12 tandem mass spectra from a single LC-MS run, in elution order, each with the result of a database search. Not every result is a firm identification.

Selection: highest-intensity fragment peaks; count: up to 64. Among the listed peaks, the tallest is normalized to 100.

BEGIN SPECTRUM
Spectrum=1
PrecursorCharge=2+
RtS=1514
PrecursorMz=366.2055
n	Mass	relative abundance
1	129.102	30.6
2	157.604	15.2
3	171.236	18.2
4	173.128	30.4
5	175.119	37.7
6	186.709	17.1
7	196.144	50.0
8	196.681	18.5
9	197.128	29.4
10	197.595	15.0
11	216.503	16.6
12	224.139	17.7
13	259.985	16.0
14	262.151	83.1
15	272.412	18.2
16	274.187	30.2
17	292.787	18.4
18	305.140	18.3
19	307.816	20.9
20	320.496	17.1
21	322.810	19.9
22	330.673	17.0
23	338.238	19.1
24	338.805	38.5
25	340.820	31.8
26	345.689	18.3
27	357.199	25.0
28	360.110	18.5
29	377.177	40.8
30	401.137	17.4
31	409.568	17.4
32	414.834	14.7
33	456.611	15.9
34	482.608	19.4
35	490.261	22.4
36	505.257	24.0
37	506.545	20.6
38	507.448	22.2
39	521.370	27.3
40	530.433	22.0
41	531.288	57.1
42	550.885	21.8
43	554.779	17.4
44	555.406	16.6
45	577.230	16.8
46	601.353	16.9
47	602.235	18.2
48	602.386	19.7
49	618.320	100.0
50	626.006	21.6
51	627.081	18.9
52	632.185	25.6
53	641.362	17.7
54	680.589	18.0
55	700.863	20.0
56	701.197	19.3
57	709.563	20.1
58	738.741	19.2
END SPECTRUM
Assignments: none
Top hit: unknown
Neutral mass: 730.396 Da

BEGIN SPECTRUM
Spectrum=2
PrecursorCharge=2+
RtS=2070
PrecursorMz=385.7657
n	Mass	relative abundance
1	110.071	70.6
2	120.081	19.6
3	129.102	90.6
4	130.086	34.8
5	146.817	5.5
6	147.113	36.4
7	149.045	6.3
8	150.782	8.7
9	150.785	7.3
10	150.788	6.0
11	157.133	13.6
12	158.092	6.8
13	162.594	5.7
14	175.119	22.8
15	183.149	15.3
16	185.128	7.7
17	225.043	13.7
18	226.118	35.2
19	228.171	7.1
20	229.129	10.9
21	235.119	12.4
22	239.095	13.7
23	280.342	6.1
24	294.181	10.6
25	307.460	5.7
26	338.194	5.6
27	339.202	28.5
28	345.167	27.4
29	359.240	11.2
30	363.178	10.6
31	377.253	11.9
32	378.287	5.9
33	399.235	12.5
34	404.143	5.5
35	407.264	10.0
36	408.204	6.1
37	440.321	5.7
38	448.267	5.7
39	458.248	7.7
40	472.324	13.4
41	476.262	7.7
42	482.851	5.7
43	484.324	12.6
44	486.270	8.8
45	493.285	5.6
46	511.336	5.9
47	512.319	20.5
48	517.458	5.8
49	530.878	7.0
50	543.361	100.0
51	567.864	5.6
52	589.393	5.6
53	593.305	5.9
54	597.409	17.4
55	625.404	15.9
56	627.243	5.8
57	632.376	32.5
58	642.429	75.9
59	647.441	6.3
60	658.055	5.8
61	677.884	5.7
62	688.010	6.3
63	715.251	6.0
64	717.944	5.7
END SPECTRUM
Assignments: {"y1": 175.119, "y3": 359.240, "y4": 472.324, "y5": 543.361, "y6": 642.429, "b2": 228.171, "y1-NH3": 158.092, "y2-NH3": 229.129, "y6-NH3": 625.404, "prec-NH3(2+)": 377.253}
Top hit: KVAILAR
Est. probability: 90%
Bonds covered: 5 of 6 | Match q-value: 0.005 | Neutral mass: 769.517 Da

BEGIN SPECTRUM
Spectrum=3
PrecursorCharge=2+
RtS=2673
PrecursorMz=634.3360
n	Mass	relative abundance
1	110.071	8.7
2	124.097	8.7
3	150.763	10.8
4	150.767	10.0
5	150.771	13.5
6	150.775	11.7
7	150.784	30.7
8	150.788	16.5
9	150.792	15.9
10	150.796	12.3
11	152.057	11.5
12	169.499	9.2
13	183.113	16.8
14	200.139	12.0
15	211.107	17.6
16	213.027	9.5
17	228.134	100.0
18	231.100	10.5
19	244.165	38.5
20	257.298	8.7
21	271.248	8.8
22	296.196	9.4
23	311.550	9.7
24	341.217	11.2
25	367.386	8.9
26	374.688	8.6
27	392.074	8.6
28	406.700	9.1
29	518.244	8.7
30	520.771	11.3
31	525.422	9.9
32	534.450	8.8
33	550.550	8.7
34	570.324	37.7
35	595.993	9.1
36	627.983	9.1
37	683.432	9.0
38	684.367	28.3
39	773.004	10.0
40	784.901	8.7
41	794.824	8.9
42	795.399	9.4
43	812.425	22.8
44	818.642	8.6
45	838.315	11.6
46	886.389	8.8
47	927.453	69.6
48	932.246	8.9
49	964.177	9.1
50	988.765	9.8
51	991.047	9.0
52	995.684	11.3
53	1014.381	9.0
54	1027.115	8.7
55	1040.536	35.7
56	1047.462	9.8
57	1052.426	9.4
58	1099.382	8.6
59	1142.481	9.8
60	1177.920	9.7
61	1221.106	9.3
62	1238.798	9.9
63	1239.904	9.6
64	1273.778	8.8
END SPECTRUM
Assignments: none
Top hit: unidentified
Neutral mass: 1266.657 Da

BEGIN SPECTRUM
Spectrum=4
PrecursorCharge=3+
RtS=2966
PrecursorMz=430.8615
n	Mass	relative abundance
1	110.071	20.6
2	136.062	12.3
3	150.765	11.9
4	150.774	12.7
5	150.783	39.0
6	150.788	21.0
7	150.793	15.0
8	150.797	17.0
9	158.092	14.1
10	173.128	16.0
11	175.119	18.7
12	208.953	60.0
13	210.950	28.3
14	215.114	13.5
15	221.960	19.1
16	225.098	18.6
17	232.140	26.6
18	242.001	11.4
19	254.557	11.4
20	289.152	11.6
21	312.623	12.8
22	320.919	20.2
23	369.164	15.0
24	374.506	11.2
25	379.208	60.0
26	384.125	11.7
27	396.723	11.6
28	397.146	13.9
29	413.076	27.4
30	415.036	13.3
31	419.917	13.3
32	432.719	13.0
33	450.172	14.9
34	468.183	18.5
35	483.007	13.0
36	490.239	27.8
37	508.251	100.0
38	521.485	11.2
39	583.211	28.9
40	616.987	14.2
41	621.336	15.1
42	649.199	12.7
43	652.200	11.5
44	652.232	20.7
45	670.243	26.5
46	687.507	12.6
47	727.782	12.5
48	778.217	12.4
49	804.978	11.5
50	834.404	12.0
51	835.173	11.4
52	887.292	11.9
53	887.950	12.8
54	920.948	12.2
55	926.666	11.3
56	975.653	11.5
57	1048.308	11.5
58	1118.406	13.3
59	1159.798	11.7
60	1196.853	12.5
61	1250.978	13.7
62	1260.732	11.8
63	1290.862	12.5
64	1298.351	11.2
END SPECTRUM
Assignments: none
Top hit: unknown
Neutral mass: 1289.563 Da

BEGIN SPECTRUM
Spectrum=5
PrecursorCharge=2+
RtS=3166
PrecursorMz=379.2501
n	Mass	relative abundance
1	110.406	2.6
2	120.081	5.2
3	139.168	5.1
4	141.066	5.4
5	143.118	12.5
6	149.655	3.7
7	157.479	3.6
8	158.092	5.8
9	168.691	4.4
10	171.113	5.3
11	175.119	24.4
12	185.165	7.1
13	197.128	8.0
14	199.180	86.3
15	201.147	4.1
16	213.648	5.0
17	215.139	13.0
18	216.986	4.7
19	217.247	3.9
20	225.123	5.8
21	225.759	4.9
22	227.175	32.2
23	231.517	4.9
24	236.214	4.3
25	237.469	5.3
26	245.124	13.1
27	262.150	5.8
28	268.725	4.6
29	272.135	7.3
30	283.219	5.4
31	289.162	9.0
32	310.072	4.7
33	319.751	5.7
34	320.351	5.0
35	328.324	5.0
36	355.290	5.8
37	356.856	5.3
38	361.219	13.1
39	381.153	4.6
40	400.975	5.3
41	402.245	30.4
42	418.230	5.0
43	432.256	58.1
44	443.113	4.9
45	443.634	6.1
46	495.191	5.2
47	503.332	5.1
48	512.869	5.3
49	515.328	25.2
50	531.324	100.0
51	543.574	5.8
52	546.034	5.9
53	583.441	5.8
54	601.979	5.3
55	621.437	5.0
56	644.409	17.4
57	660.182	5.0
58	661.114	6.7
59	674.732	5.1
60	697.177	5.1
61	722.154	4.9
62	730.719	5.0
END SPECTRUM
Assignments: {"y1": 175.119, "y2": 262.150, "y3": 361.219, "y4": 432.256, "y5": 531.324, "y6": 644.409, "b2": 227.175, "y1-NH3": 158.092, "y2-NH3": 245.124, "a2": 199.180, "int(VA-CO)": 143.118, "int(VA)": 171.113}
Top hit: LLVAVSR
Est. probability: 98%
Bonds covered: 6 of 6 | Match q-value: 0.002 | Neutral mass: 756.486 Da

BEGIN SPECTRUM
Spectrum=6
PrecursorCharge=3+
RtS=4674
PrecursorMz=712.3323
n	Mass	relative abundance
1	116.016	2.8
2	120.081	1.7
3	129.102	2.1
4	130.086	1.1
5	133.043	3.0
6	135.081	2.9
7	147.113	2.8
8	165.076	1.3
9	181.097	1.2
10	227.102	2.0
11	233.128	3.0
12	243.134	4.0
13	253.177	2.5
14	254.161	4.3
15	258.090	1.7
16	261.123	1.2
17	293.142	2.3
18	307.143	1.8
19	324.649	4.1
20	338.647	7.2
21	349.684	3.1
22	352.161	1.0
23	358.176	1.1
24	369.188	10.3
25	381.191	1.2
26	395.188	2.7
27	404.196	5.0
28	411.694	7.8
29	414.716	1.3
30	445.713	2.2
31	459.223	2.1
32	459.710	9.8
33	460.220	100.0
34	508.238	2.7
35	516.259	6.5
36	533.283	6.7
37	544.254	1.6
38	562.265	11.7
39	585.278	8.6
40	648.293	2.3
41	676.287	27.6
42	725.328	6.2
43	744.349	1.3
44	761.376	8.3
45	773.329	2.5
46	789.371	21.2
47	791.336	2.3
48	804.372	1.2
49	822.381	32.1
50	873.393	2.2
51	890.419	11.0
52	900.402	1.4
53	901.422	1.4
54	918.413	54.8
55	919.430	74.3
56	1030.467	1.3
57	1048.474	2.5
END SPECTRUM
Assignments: none
Top hit: unknown
Neutral mass: 2133.975 Da

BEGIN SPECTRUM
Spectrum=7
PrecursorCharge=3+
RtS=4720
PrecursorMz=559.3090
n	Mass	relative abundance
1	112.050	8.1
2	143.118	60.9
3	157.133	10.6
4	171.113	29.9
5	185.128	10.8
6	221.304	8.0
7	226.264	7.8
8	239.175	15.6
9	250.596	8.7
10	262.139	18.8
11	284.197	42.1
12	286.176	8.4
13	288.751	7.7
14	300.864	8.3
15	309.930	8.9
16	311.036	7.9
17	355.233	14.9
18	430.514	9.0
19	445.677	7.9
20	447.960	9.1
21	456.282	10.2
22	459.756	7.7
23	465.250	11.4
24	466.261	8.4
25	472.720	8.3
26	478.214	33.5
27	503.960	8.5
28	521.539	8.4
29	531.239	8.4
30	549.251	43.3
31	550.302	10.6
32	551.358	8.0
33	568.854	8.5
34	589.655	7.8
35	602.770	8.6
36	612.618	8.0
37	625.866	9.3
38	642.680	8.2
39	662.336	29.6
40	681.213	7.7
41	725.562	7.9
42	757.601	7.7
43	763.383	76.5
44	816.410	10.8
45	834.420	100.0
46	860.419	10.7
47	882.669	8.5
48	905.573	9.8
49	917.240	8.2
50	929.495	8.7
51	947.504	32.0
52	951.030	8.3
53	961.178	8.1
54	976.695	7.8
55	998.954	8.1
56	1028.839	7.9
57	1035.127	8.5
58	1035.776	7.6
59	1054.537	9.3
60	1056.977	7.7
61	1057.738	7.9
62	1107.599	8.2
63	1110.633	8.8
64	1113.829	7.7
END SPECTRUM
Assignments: none
Top hit: not identified
Neutral mass: 1674.905 Da
Some peaks fit a peptide that may have been co-isolated: GLLATIASEDK (2+, m/z 559.31): b2 171.113, y2 262.139, b3 284.197, b4 355.233, b5 456.282, y4 478.214, y5 549.251, y6 662.336, y7 763.383, y8 834.420, y9 947.504

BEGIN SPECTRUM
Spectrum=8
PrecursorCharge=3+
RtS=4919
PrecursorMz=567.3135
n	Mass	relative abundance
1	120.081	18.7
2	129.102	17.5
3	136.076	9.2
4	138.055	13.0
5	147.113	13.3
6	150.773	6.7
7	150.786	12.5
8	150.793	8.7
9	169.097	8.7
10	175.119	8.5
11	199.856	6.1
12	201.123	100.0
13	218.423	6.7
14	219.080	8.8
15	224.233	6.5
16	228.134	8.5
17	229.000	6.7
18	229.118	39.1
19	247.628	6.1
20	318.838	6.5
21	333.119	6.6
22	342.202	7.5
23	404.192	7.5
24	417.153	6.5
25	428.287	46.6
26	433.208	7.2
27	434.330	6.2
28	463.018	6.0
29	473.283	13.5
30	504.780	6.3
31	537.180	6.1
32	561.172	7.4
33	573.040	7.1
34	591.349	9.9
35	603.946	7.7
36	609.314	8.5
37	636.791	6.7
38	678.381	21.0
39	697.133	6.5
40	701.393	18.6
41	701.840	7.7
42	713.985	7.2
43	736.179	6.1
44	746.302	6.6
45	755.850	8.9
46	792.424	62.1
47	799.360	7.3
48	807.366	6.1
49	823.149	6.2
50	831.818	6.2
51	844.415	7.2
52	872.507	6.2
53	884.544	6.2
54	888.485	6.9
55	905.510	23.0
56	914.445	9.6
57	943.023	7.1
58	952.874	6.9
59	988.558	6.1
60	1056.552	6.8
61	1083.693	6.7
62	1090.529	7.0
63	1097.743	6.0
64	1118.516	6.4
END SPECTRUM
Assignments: none
Top hit: no peptide assigned
Neutral mass: 1698.919 Da

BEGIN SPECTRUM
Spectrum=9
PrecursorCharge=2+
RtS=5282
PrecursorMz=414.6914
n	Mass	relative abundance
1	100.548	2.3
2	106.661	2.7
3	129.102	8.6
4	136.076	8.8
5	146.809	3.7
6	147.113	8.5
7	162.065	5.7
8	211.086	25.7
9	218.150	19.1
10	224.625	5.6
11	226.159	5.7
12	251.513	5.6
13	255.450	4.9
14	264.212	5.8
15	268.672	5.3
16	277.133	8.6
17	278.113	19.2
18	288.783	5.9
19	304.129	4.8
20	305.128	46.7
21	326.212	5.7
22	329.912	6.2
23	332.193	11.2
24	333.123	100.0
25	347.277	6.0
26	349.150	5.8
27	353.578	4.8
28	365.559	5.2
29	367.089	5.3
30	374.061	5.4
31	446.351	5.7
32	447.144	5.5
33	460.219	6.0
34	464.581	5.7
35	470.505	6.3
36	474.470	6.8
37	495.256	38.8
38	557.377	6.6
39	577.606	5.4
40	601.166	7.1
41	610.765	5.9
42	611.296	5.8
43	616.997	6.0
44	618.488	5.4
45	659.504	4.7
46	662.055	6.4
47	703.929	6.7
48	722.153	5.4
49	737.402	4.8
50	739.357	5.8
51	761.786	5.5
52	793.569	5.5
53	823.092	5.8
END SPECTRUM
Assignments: none
Top hit: unknown
Neutral mass: 827.368 Da

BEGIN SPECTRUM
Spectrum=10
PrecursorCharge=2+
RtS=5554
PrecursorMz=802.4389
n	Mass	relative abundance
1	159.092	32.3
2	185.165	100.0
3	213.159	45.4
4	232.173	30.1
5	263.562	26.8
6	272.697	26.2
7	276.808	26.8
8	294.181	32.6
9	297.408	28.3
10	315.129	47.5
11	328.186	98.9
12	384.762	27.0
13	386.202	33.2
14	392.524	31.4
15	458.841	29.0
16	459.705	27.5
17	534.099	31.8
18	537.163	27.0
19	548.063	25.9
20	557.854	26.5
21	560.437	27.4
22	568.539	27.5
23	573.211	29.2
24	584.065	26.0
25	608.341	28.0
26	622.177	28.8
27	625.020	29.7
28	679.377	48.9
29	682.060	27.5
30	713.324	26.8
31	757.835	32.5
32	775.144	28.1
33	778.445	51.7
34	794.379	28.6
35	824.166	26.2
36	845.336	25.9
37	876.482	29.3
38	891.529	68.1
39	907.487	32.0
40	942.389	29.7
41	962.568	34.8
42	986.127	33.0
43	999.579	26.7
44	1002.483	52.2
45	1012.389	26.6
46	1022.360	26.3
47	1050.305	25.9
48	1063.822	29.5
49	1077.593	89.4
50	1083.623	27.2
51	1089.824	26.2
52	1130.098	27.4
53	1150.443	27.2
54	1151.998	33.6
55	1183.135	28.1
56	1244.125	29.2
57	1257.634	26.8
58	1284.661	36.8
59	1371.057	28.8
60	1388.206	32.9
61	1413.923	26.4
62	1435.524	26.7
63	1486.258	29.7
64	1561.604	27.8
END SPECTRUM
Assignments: none
Top hit: unidentified
Neutral mass: 1602.863 Da

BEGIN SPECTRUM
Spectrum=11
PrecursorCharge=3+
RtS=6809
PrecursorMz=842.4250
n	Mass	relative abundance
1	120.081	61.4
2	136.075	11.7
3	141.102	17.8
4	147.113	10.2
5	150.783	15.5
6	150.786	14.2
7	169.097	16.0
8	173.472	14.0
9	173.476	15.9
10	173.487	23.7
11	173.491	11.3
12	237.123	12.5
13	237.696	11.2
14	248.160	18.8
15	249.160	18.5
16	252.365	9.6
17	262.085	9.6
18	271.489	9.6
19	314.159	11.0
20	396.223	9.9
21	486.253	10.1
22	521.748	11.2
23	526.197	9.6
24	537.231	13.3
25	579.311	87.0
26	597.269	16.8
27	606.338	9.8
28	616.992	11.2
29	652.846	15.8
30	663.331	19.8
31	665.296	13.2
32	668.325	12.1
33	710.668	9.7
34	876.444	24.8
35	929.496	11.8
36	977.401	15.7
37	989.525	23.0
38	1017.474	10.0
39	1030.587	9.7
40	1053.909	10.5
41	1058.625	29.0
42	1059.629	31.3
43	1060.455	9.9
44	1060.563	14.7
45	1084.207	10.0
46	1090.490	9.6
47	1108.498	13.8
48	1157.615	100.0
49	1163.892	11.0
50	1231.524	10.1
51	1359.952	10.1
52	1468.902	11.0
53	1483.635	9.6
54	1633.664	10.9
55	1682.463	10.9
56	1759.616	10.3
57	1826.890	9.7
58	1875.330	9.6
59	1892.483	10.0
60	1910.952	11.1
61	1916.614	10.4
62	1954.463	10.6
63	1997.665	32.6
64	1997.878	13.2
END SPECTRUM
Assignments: none
Top hit: no reliable match
Neutral mass: 2524.253 Da

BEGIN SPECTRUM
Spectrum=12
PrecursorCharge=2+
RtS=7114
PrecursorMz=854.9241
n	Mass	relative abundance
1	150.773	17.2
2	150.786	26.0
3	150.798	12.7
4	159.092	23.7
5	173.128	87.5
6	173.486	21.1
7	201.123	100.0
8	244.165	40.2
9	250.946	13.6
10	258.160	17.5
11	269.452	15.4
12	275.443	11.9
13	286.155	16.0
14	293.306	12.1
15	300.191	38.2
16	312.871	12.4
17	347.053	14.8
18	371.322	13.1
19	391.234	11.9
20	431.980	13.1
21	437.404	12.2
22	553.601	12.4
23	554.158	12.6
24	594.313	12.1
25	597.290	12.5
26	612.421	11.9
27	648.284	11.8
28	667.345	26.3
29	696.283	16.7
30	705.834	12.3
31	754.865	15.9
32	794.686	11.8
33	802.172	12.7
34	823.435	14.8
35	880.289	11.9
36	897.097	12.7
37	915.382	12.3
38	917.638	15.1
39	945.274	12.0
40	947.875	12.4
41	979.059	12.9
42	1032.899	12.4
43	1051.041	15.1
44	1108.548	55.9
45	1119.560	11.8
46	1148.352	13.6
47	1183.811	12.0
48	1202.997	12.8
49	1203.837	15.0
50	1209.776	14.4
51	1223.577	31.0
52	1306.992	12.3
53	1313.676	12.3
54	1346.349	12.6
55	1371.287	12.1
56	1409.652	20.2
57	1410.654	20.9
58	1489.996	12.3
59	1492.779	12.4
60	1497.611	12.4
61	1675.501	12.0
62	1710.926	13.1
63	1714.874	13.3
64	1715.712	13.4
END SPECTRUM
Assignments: none
Top hit: no confident match
Neutral mass: 1707.834 Da

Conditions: Sample origin: Chlamydomonas reinhardtii. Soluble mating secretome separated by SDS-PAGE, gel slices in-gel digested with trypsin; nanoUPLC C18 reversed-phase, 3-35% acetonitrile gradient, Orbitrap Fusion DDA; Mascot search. Sample details: material: soluble secretome of mating gametes; extract: SDS-PAGE gel slice, tryptic digest. The sample was digested using trypsin. What were the spectra measured on? Orbitrap Fusion.